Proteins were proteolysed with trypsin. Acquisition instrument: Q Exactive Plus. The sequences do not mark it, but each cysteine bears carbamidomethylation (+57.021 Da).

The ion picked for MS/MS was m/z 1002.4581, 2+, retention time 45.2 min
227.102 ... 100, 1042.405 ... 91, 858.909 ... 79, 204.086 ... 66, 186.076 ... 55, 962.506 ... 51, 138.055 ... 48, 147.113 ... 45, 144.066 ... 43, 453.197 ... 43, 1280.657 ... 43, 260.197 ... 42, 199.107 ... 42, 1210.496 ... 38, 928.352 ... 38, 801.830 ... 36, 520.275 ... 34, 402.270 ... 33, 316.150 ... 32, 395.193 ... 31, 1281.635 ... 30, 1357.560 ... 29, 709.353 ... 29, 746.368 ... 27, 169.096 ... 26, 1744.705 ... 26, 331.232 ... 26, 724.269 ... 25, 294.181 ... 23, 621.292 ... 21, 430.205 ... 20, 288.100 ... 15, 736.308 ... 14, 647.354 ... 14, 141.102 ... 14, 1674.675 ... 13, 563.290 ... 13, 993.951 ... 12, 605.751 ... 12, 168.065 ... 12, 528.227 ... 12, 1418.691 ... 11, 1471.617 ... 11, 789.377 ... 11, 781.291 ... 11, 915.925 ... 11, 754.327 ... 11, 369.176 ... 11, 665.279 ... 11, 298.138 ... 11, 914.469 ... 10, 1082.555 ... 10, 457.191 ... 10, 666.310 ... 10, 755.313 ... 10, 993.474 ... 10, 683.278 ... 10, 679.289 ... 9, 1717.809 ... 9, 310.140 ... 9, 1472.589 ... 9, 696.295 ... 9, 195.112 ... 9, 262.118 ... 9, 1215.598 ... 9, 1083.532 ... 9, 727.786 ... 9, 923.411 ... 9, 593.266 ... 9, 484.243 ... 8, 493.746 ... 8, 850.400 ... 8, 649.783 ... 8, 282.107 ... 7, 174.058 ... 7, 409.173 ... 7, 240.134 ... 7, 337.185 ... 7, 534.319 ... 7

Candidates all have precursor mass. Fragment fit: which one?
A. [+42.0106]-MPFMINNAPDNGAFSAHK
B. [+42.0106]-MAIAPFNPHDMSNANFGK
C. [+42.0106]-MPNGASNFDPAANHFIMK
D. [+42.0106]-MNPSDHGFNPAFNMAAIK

The answer is [+42.0106]-MNPSDHGFNPAFNMAAIK, option D. In terms of matched b and y ions, the counts are 3 for A, 3 for B, 4 for C and 24 for D.

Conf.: very high, 99%
Marked peaks: [(141.102, "int PA-28"), (147.113, "y1"), (169.096, "int PA"), (174.058, "b1"), (260.197, "y2"), (262.118, "int FN"), (288.100, "b2"), (331.232, "y3"), (402.270, "y4"), (430.205, "int FNPA"), (605.751, "b11^2"), (647.354, "y6"), (679.289, "b12^2"), (709.353, "y13^2"), (724.269, "b6"), (727.786, "b13-17^2"), (736.308, "b13^2"), (781.291, "b7"), (801.830, "b14^2"), (850.400, "y16-17^2"), (858.909, "y16^2"), (915.925, "y17^2"), (928.352, "b8"), (962.506, "y9"), (993.951, "p-17^2"), (1042.405, "b9"), (1210.496, "b11"), (1280.657, "y12"), (1357.560, "b12"), (1471.617, "b13"), (1744.705, "b16")]